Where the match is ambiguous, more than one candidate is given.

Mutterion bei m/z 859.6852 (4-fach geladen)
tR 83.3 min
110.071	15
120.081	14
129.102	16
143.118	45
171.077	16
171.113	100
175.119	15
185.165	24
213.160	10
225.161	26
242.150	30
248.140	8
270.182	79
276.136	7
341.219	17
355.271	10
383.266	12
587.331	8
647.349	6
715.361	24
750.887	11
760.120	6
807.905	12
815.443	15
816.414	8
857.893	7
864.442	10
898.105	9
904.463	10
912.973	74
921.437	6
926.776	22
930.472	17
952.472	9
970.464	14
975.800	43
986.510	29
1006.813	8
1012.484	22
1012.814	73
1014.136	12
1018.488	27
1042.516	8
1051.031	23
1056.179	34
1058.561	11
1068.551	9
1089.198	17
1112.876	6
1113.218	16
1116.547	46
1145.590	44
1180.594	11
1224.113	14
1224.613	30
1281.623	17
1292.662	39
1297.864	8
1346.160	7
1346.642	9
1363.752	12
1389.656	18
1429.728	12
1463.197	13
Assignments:
- y1, 175.119
- y5, 587.331
- y7, 815.443
- y8, 930.472
- y9, 1058.561
- y10, 1145.590
- y11, 1292.662
- y12, 1429.728
- y12^2, 715.361
- y13^2, 750.887
- y14^2, 807.905
- y15^2, 864.442
- y16^2, 912.973
- y17^2, 986.510
- y18^2, 1051.031
- y19^2, 1116.547
- y20^2, 1180.594
- y21^2, 1224.113
- y21^3, 816.414
- y22^2, 1281.623
- y23^2, 1346.160
- y24^2, 1389.656
- y24^3, 926.776
- y25^2, 1463.197
- y25^3, 975.800
- y26^3, 1018.488
- y27^3, 1056.179
- y28^3, 1089.198
- y29^3, 1112.876
- b2, 171.113
- b3, 270.182
- b4, 383.266
- y16-NH3^2, 904.463
- y18-NH3^2, 1042.516
- a2, 143.118
- a4, 355.271
- int(VI-CO), 185.165
- int(VI), 213.160
- int(IQ), 242.150
- int(QF-CO), 248.140
- int(QF), 276.136
- int(VIQ), 341.219
- immonium H, 110.071
- immonium F, 120.081
- y29^3 isotope, 1113.218
- y21^2 isotope, 1224.613
Proposed sequence: VAVIQFSEDSKMEFPLNAHFSKDEVQNAVR
How sure: confident
Modifications: none
Calculated mass: 3434.6929 Da
Error: +5.5 ppm
Protein's organism: Mus musculus

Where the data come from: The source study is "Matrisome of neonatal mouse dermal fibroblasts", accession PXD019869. The sample was prepared from Mus musculus. Recorded for this sample: material: extracellular matrix deposited by neonatal dermal fibroblasts; genotype: Spag17 heterozygous; extract: decellularized matrix, urea solubilized, deglycosylated, Lys-C/trypsin digest. The protein sample was treated with trypsin for digestion. Data were collected on LTQ Orbitrap Velos.